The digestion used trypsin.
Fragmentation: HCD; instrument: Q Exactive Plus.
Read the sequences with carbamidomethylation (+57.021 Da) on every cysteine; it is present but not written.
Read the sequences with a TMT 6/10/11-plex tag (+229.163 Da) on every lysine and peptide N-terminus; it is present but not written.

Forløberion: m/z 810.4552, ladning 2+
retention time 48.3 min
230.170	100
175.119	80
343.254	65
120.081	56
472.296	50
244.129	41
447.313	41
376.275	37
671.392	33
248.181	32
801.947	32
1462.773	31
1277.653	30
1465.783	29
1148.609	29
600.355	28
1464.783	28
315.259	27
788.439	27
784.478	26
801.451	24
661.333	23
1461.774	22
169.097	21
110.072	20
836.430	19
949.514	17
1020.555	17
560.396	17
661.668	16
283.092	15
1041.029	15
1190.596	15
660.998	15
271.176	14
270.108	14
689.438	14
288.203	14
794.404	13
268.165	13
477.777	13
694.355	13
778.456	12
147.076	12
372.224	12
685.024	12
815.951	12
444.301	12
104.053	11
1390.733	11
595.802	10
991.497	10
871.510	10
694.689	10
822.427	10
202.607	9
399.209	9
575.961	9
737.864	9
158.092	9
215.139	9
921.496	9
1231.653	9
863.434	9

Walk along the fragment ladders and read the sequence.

Precursor neutral mass is 1618.896 Da (m/z 810.4552, charge state 2+).

y ions, from the C-terminus, starting at water plus a proton (19.018):
y1 175.119: +156.101 = R
y2 288.203: +113.084 = L/I
y? 836.430: +548.227 = a gap, left open
y? 949.514: +113.084 = L/I
y? 1020.555: +71.041 = A
y? 1148.609: +128.054 = Q
y? 1277.653: +129.044 = E
Subtract the last y ion from the whole peptide (MH+): 342.25 = L/I with the terminal +229.16

Starting from a proton (1.007), the b series reads from the N-terminus:
b1 343.254: +342.247 = L/I with the terminal +229.16
b2 472.296: +129.042 = E
b3 600.355: +128.059 = Q
b4 671.392: +71.037 = A
b5 784.478: +113.086 = L/I
b6 871.510: +87.032 = S
b? 1231.653: +360.143 = a gap, left open
From the last b ion up to MH+ less water: 370.24 = a gap, left open

Joining the ladders at b 1231.653 and y 288.203: 101.05 = T

Reading, N- to C-terminus: LEQALS[360.143 Da]TLR (unresolved stretches are given as masses). I and L are not distinguished.

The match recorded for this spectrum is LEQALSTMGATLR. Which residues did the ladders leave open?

360.143: TMGA, 360.147 by calculation
Total: 1618.892 Da calculated, 1618.896 Da from the precursor.

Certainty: 99%
Fragment matches: y1 175.119; y2 288.203; y8 836.430; y9 949.514; y10 1020.555; y11 1148.609; y12 1277.653; b1 343.254; b2 472.296; b3 600.355; b4 671.392; b5 784.478; b6 871.510; b10 1231.653; y1-NH3 158.092; y2-NH3 271.176; y3-NH3 372.224; a1 315.259; a2 444.301; precursor-H2O^2 801.451; precursor-NH3^2 801.947; TL internal 215.139; Imm-M 104.053; intact tag 230.170